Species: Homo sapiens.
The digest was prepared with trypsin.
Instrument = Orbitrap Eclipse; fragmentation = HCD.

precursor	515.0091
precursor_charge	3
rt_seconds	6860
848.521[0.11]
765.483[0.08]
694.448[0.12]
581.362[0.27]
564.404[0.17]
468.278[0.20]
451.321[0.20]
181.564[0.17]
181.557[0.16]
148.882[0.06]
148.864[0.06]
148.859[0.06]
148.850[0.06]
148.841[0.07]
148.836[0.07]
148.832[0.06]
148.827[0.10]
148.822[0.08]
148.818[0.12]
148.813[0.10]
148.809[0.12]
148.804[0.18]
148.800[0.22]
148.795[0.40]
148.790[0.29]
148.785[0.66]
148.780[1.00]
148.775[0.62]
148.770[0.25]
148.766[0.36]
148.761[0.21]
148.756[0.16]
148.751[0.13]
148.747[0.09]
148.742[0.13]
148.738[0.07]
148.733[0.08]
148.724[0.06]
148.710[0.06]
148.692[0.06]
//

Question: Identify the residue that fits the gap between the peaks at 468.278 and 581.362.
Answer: The two peaks differ by 113.084; this matches leucine or isoleucine (L/I), residue mass 113.084.

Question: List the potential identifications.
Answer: (tmtpro)-YILATLLK(tmtpro), very strong

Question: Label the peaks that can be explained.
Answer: y1 +K(tmtpro) (451.321), y2 +L (564.404), b1 +(tmtpro)-Y (468.278), b2 +I (581.362), b3 +L (694.448), b4 +A (765.483), b5-H2O (848.521)

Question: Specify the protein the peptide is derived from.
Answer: Aspartate--tRNA ligase, mitochondrial (DARS2, Q6PI48), residues 551 to 558.